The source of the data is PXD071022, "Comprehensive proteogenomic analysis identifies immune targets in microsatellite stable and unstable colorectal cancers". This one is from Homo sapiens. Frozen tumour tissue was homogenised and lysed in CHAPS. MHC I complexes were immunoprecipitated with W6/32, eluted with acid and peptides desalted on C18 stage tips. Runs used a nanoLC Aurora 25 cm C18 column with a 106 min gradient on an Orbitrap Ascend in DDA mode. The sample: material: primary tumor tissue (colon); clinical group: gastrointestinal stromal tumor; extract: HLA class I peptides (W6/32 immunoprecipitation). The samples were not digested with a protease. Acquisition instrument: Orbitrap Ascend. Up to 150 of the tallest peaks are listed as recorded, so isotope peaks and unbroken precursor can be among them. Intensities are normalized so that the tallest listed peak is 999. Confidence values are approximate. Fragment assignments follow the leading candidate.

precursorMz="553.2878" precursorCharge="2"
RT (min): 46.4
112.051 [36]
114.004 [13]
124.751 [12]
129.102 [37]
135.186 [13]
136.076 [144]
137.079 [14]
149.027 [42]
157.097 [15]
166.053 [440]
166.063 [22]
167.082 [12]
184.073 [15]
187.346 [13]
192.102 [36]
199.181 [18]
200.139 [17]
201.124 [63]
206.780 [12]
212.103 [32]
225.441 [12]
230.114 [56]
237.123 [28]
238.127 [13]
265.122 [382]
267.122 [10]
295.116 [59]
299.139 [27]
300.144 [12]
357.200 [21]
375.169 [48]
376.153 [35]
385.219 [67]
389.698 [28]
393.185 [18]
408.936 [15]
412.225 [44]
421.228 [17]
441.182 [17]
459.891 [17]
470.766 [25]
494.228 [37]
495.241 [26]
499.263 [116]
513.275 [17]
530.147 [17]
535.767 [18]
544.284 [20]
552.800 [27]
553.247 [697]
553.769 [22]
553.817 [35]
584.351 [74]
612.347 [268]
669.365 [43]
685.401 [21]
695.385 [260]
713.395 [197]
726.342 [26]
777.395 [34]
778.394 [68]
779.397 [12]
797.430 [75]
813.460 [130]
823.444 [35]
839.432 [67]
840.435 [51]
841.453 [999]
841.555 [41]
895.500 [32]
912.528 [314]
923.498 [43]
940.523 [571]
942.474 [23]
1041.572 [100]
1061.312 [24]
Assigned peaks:
166.053,y1+
265.122,y2+
494.228,y4+
385.219,b3+
499.263,b4+
612.347,b5+
713.395,b6+
357.200,b6++
841.453,b7+
421.228,b7++
940.523,b8+
470.766,b8++
201.124,y2-CH4SO+
375.169,y3-H2O+
376.153,y3-NH3+
695.385,b6-H2O+
823.444,b7-H2O+
412.225,b7-H2O++
923.498,b8-NH3+
584.351,a5+
685.401,a6+
813.460,a7+
912.528,a8+
544.284,prec-H2O++
212.103,int TQ-H2O
230.114,int TQ
Top candidate: RLDNITQVM[Oxidation]
Assignment confidence: secure, 99%
Other candidates: none close
PTMs: oxidation on M9
Mass error: +1.2 ppm
Matched intensity: 66%
Backbone bonds with an ion: 6 of 8
Organism: Homo sapiens
Neutral mass: 1104.561 Da
Residues whose order the peaks leave open: R1-D3